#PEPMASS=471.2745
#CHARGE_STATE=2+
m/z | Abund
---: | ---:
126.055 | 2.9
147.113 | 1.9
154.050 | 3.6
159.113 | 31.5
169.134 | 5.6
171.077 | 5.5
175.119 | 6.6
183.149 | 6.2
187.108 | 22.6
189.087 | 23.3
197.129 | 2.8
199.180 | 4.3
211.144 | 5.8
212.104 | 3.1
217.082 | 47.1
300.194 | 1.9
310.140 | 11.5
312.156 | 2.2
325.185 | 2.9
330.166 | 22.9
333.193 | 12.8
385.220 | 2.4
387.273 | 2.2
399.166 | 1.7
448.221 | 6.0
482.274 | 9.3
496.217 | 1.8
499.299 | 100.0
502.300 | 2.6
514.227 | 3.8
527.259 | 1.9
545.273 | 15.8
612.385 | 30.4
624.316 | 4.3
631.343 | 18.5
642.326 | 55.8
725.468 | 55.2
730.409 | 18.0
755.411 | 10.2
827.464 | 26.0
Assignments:
175.12,y1
183.15,LP-CO internal
189.09,a2
211.14,LP internal
212.10,PN internal
217.08,b2
312.16,b3-H2O
325.19,LPN internal
330.17,b3
385.22,y3-NH3
482.27,y4-NH3
499.30,y4
612.39,y5
725.47,y6
Likeliest peptide: SELLPNIR (prob. 98%)
Formula: C41H72N12O13
Matched intensity: 54%
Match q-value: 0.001
Protein match: Coatomer subunit gamma (LOC113493971, A0A7E5VHV3)
Protein's organism: Trichoplusia ni

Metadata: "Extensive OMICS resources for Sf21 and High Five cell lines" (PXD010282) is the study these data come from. Species in the dataset: Spodoptera frugiperda and Trichoplusia ni. Recorded for this sample: strain: High Five; material: cells; extract: tryptic peptides, high pH reversed-phase prefractionated; method: MaxQuant Andromeda peak list, HCD FTMS. Digestion enzyme: trypsin. Where isotope peaks gave a fragment's charge, it was converted to its singly charged m/z.